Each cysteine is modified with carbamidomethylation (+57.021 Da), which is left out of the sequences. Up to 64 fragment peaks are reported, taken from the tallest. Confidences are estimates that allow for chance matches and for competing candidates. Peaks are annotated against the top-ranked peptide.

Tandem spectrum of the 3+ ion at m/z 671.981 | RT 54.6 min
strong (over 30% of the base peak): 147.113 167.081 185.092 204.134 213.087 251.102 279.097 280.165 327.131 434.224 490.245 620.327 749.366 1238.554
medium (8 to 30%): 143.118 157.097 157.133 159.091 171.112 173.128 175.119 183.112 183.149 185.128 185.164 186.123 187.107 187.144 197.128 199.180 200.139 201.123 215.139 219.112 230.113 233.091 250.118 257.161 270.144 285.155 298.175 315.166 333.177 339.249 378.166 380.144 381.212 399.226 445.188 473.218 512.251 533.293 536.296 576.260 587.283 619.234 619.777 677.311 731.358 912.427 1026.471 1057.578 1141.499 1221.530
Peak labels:
- y1, 147.113
- y2, 204.134
- y3, 333.177
- y4, 434.224
- y5, 533.293
- y6, 620.327
- y7, 749.366
- y8, 912.427
- y9, 1026.471
- y10, 1141.499
- y11, 1238.554
- y11^2, 619.777
- b2, 279.097
- b3, 378.166
- y2-H2O, 186.123
- y2-NH3, 187.107
- y3-H2O, 315.166
- y7-H2O, 731.358
- y11-NH3, 1221.530
- a2, 251.102
- internal PS-CO, 157.097
- internal PS-H2O, 167.081
- internal SL-CO, 173.128
- internal SL-H2O, 183.112
- internal PS, 185.092
- internal LT-CO, 187.144
- internal VP, 197.128
- internal SL, 201.123
- internal PD, 213.087
- internal LT, 215.139
- internal PSL-H2O, 280.165
- internal PSL, 298.175
- internal PDN, 327.131
- internal YES, 380.144
- internal PSLT, 399.226
- internal PDNYE, 619.234
Proposed peptide: YDVPSLTPDNYESVTEGK (99%)
PTMs: none; Chemical formula: C88H132N20O34; Theoretical neutral mass: 2012.9215 Da; Explained intensity: 72%; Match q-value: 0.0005; Taxon: Phaeodactylum tricornutum; Observed mass: 2012.921 Da

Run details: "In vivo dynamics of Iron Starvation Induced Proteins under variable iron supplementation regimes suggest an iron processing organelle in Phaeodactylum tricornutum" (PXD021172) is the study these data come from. Derived from Phaeodactylum tricornutum. Sample details: material: cells. The enzyme used for digestion was trypsin. Run on Q Exactive Plus.